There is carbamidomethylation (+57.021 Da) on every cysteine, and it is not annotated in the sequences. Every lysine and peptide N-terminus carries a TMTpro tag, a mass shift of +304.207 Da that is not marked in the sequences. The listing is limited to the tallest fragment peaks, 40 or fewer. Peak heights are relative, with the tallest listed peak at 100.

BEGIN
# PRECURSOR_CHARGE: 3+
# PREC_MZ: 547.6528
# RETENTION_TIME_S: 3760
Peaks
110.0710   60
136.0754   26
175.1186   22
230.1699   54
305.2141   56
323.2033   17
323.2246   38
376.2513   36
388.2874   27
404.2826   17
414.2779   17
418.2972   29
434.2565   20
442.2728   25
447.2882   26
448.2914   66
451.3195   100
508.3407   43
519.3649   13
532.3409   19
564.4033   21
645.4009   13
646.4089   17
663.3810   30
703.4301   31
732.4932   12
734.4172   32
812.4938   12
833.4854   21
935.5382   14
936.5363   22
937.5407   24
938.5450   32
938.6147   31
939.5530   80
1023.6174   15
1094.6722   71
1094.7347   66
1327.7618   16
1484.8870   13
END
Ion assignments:
451.3195  y1
110.0710  imm. H
305.2141  cleaved tag
508.3407  y2
734.4172  b5
663.3810  b4
136.0754  imm. Y
833.4854  b6
532.3409  b3
404.2826  b1
323.2033  y3^2+
645.4009  y3
Proposed peptide: VAGMAVYHGK, probability 0.99
Mods: only the fixed ones; Formula: C62[13C]14H123N15[15N]4O18S; Monoisotopic mass: 1639.9365 Da; Error: +0.0 ppm; Share of listed intensity explained: 34%; Bonds covered: 8 of 9; Measured neutral mass: 1639.937 Da; Residues whose order the peaks leave open: A2-G3

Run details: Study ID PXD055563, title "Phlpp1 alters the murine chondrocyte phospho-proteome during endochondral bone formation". Sample: Mus musculus. Sample conditions: material: chondrocytes; extract: total protein (unenriched); fraction: 05. enzyme=trypsin. Spectra were acquired on Orbitrap Fusion Lumos.